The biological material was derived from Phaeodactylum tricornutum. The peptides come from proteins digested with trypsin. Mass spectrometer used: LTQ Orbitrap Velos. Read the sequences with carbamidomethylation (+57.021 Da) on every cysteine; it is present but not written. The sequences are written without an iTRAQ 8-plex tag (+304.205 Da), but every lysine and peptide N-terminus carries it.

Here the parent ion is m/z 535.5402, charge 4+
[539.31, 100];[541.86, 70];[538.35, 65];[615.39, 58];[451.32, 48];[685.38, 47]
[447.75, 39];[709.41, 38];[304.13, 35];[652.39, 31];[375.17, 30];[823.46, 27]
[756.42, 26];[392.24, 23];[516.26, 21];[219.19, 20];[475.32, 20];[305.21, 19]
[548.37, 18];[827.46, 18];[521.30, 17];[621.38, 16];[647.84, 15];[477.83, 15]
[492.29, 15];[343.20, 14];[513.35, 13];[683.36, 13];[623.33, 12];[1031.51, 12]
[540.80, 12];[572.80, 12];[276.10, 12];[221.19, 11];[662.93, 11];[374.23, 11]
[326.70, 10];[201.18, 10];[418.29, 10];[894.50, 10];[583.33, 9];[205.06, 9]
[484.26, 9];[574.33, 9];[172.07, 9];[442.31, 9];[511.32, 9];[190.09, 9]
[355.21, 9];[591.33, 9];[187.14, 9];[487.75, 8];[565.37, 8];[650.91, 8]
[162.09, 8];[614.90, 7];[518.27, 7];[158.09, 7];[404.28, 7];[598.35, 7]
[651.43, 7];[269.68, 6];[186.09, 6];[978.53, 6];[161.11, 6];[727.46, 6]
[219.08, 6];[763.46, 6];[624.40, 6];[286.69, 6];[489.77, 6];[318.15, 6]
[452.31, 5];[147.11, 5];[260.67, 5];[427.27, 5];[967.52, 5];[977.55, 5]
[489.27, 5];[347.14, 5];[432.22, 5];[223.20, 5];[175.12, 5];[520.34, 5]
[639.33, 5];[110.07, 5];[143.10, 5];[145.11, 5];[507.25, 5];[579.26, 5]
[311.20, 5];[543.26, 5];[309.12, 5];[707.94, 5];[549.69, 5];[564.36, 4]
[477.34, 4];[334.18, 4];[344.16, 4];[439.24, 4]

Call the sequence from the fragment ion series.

The neutral mass of the precursor (m/z 535.5402, 4+) is 2138.132 Da.

Reading from the C-terminal end, the y series starts at water plus a proton (19.018):
y1 451.32: +432.30 = K(+304.21)
y2 538.35: +87.03 = S
y3 685.38: +147.03 = M(+15.99)
y4 756.42: +71.04 = A
y5 827.46: +71.04 = A
y7 1031.51: +204.05 = a gap, perhaps G + M(+15.99)
Beyond the last y ion, up to the whole peptide (MH+): 1107.63 = a gap that this step does not resolve

b-ion ladder, read starting at the N-terminus, from a single proton (1.007):
b1 392.24: +391.23 = S with the terminal +304.21
b2 539.31: +147.07 = F
b3 652.39: +113.08 = L/I
b4 709.41: +57.02 = G
b5 823.46: +114.05 = N
b6 894.50: +71.04 = A

Joining the ladders at b 894.50 and y 1031.51: 214.14 = a gap, perhaps L/I + T

These singly charged ions give only part of the sequence: SFLGNA[214.14][204.05]AAM(+15.99)SK. Leu and Ile weigh the same, so both are written L.

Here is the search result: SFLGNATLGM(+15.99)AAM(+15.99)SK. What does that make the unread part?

Gap 214.14 -> TL (214.132)
Gap 204.05 -> GM(+15.99) (204.057)
Whole peptide: calculated 2138.133 Da, measured 2138.132.

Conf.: 99%
Matched peaks: 158.09 (internal NA-CO), 172.07 (internal GN), 186.09 (internal NA), 205.06 (internal GM(+15.99)), 219.08 (internal M(+15.99)A), 260.67 (y2-H2O²⁺), 269.68 (y2²⁺), 276.10 (internal GM(+15.99)A), 305.21 (intact tag), 311.20 (y3-CH4SO²⁺), 343.20 (y3²⁺), 344.16 (internal GNAT), 392.24 (b1), 432.22 (internal FLGN), 451.32 (y1), 484.26 (y7-CH4SO²⁺), 487.75 (y6²⁺), 507.25 (y7-H2O²⁺), 511.32 (a2), 516.26 (y7²⁺), 520.34 (y2-H2O), 521.30 (b2-H2O), 538.35 (y2), 539.31 (b2), 540.80 (y8-CH4SO²⁺), 572.80 (y8²⁺), 591.33 (y9-CH4SO²⁺), 621.38 (y3-CH4SO), 623.33 (y9²⁺), 624.40 (a3), 652.39 (b3), 685.38 (y3), 709.41 (b4), 756.42 (y4), 763.46 (y5-CH4SO), 823.46 (b5), 827.46 (y5), 894.50 (b6), 967.52 (y7-CH4SO), 978.53 (b7-NH3), 1031.51 (y7)